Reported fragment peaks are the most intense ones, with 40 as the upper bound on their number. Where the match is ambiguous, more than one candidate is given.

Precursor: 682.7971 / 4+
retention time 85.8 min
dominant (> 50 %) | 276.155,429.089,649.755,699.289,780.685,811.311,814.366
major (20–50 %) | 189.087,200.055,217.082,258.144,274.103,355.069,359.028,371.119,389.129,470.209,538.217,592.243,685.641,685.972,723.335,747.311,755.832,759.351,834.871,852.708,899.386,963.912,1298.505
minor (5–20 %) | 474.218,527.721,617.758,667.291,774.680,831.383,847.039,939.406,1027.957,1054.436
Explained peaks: 780.685 is y21+++, 699.289 is y12++, 649.755 is y11++, 276.155 is y2, 811.311 is y7, 814.366 is y22+++, 189.087 is internal N[+0.9840]T-CO, 258.144 is y2-H2O, 389.129 is b4, 963.912 is y17++, 852.708 is y23+++, 723.335 is y19+++, 755.832 is y13++, 834.871 is y15++, 685.972 is y18+++ iso1, 371.119 is b4-H2O, 538.217 is y4, 1298.505 is y11, 592.243 is y10++, 899.386 is y16++, 217.082 is internal N[+0.9840]T, 685.641 is y18+++, 747.311 is y7-CH4SO, 470.209 is y8++, 274.103 is internal GN[+0.9840]T, 1027.957 is y18++, 527.721 is y9++, 617.758 is y11-CH4SO++, 1054.436 is y9, 939.406 is y8, 667.291 is y12-CH4SO++, 474.218 is y4-CH4SO
Top hit: DGN[+0.9840]TGDIKEEGTLVDEDKGTDM[+15.9949]DEK - 0.90
Molecular formula: C108H174N28O52S
Calculated monoisotopic mass: 2727.1553 Da
Explained intensity: 85%
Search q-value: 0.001
Neutral mass: 2727.159 Da

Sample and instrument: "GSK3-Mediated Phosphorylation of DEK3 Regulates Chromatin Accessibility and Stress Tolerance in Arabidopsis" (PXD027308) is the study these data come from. Sample organism: Arabidopsis thaliana. Experimental condition: material: seedling nuclei; time: 10 days old; genotype: DEK3-GFP wild type; treatment: GFP immunoprecipitation; extract: anti-GFP pull-down of cross-linked nuclear extract. Protein digestion was performed with trypsin. For these measurements the instrument was Q Exactive and fragmentation was done by HCD.